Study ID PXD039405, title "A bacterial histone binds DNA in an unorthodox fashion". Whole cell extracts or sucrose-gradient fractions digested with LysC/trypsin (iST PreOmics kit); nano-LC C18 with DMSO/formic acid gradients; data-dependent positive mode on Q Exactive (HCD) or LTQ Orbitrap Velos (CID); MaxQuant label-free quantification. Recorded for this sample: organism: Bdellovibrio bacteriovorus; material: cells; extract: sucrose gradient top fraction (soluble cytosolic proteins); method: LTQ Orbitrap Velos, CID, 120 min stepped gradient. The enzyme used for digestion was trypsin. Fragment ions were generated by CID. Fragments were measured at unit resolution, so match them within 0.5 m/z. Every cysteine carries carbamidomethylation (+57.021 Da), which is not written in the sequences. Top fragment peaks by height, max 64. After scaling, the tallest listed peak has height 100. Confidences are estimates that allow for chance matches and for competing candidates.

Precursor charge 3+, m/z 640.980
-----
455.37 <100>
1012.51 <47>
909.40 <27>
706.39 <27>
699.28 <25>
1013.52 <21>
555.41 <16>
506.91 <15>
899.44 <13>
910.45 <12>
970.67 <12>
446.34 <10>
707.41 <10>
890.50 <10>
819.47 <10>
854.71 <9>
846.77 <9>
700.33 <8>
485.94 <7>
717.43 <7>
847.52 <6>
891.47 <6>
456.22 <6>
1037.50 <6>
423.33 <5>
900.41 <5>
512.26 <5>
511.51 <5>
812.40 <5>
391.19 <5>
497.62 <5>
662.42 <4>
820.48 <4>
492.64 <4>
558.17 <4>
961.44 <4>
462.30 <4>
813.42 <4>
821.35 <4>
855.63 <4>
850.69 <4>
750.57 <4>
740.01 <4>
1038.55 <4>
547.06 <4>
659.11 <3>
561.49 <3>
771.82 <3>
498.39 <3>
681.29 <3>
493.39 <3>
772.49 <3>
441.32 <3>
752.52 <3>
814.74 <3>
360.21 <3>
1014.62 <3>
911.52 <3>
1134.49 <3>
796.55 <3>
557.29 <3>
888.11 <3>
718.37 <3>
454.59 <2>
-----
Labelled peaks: 699.28: y6, 812.40: y7 +L, 909.40: y8 +P, 455.37: y8++, 740.01: y13++, 796.55: y14++ +L, 846.77: y15++ +T, 899.44: b8, 1012.51: b9 +I, 506.91: b9++, 555.41: b10++ +P, 888.11: b16++, 446.34: y8-H2O++, 700.33: y6 iso1, 900.41: b8 iso1, 910.45: y8 iso1, 1013.52: b9 iso1
Best hit: DLTLTHSMIPLGSCTM[Oxidation]K
Confidence: uncertain
Other contenders: DITLTHSMIPLGSCTM[Oxidation]K, uncertain
The sequence fits with Ile and with Leu.
Observed mass: 1919.918 Da